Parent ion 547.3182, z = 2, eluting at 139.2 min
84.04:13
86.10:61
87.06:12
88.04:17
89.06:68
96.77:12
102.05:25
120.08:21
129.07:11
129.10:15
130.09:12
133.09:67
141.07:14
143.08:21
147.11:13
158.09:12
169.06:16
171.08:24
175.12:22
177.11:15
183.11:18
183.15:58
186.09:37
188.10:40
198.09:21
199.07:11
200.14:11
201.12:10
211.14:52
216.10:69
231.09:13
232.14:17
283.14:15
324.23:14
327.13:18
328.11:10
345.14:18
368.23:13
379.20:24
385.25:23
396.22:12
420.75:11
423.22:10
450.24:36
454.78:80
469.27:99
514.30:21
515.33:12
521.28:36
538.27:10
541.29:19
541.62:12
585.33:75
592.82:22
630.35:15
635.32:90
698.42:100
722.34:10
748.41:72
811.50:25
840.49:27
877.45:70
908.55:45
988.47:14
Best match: ANPLLAEPLR
Posterior probability: 0.99
Calculated mass: 1092.6291 Da; Precursor error: -6.7 ppm; Residues the ladder does not order: A1-N2, P8-L9
Assigned peaks: 698.42 is y(6), 454.78 is y(8)^2, 585.33 is y(5), 86.10 is immonium L/I, 908.55 is y(8), 186.09 is b(2), 102.05 is immonium E, 811.50 is y(7), 385.25 is y(3), 175.12 is y(1), 514.30 is y(4), 169.06 is b(2)-NH3, 283.14 is b(3), 324.23 is internal PLL, 84.04 is immonium E-H2O, 368.23 is y(3)-NH3, 158.09 is a(2), 87.06 is immonium N, 396.22 is b(4)

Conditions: Protein cleavage by trypsin. Recorded with HCD fragmentation (instrument: Q Exactive).